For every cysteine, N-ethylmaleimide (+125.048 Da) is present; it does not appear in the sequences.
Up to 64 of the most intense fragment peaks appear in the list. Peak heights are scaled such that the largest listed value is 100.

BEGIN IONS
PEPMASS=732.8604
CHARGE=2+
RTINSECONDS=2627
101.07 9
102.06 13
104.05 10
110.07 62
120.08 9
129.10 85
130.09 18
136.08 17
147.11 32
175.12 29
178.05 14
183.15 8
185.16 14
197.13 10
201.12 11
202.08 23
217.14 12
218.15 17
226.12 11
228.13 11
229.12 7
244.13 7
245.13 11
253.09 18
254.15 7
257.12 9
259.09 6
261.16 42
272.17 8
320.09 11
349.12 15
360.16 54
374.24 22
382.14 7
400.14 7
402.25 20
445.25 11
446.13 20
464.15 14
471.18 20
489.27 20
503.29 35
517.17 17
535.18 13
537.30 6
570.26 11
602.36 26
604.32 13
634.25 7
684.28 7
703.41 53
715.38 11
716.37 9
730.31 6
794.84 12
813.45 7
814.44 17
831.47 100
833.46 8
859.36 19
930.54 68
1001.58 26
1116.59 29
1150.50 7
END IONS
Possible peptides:
1. SGGM(+15.99)DAVQTVTGGLR: near certain, 99%
Modified residues: oxidation on M4 | Calculated mass: 1463.7038 Da | Organism: Rattus norvegicus | Observed mass: 1463.706 Da | Order not fixed by the main ion series: S1-G3, G12-L14
Peak identities:
ion	m/z
immonium Q	101.07
immonium M	104.05
y1+	175.12
TV internal	201.12
b3+	202.08
VQ internal	228.13
GM(+15.99)D internal	320.09
b4+	349.12
b5-CH4SO+	400.14
y4+	402.25
b5-H2O+	446.13
b5+	464.15
b6-CH4SO+	471.18
y5+	503.29
b6-H2O+	517.17
b6+	535.18
y6+	602.36
b7+	634.25
y7+	703.41
y8-H2O+	813.45
y8-NH3+	814.44
y8+	831.47
y9+	930.54
y10+	1001.58
y11+	1116.59

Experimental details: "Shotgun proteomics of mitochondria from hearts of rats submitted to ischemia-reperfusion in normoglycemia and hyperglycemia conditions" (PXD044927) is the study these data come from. Taxonomy: Rattus norvegicus. Sample details: material: cardiac mitochondria; treatment: ex vivo ischemia-reperfusion; medium: hyperglycemic Krebs-Henseleit buffer. Peptides were produced with trypsin as the protease. Run on Q Exactive HF.